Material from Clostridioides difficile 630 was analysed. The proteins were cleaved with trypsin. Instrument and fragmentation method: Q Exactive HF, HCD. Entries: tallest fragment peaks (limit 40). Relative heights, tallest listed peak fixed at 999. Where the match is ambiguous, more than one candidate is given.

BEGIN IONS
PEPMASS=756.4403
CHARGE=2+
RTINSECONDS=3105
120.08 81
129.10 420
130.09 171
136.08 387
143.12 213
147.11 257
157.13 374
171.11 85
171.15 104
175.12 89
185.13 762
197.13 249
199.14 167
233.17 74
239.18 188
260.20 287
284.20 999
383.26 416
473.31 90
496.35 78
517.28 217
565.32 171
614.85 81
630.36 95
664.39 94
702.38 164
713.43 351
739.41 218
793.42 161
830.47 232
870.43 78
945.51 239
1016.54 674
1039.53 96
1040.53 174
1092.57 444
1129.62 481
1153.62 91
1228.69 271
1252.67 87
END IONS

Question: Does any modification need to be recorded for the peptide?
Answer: Negative.

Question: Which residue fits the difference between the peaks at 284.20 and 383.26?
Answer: The spacing comes out at 99.06. That corresponds to valine (V), residue mass 99.07.

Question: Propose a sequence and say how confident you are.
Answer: {"ALVVIADKNDNVIK": "very strong, 99%"}

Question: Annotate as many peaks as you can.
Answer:
m/z 129.10: y1-H2O
m/z 130.09: y1-NH3
m/z 147.11: y1
m/z 157.13: a2
m/z 171.15: internal VV-CO
m/z 185.13: b2
m/z 199.14: internal VV
m/z 260.20: y2
m/z 284.20: b3
m/z 383.26: b4
m/z 473.31: y4
m/z 496.35: b5
m/z 565.32: y10++
m/z 614.85: y11++
m/z 664.39: y12++
m/z 702.38: y6
m/z 830.47: y7
m/z 945.51: y8
m/z 1016.54: y9
m/z 1129.62: y10
m/z 1153.62: b11
m/z 1228.69: y11

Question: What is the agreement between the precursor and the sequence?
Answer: Using the theoretical m/z of 756.4432, one obtains an error of -3.9 ppm.